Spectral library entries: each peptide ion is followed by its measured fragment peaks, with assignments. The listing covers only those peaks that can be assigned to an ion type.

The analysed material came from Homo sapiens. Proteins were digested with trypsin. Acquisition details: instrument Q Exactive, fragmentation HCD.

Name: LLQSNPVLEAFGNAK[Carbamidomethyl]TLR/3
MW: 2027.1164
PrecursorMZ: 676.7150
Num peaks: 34
120.081 54 immonium F
169.134 45 PV-CO internal
175.120 23 y1
197.129 42 PV internal
198.088 11 QS-H2O internal
199.181 100 a2
202.083 11 SN internal
215.140 13 TL internal
216.099 19 QS internal
227.176 36 b2
242.151 18 LQ internal
243.134 20 LE internal
310.213 20 PVL internal
311.173 13 NPV internal
355.234 15 b3
389.253 15 y3
398.204 12 SNPV internal
439.258 16 PVLE internal
482.277 13 y8++
517.793 11 y9++
574.373 12 y4
582.314 13 y10++
638.857 22 y11++
645.412 12 y5
688.385 24 y12++
736.918 44 y13++
759.451 14 y6
816.473 70 y7
892.481 12 y16-H2O++
963.541 58 y8
1034.579 60 y9
1163.622 52 y10
1276.705 45 y11
1472.831 12 y13
Assignment confidence: 0.90